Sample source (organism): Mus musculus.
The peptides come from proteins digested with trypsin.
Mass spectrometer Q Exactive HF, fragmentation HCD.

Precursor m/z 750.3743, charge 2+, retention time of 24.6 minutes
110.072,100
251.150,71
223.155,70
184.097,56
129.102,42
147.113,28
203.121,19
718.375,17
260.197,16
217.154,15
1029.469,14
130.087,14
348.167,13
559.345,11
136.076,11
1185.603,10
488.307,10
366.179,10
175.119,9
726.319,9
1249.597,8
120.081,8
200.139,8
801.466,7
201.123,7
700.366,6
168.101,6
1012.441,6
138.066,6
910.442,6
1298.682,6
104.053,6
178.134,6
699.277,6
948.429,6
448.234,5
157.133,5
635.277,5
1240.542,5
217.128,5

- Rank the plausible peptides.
  HLDM[Oxidation]ADLEAK[Succinyl]LK
Reliability: 0.99

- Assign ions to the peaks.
  immonium M at 104.05, immonium H at 110.07, y_1-18 at 129.10, y_1-17 at 130.09, y_1 at 147.11, a_2 at 223.16, b_2 at 251.15, y_2 at 260.20, b_3-18 at 348.17, b_3 at 366.18, y_3 at 488.31, y_4 at 559.35, b_6-64 at 635.28, b_6 at 699.28, precursor-64^2+ at 718.38, y_6 at 801.47, b_9 at 1012.44, y_10-64 at 1185.60, b_10 at 1240.54, y_10 at 1249.60, y_11-64 at 1298.68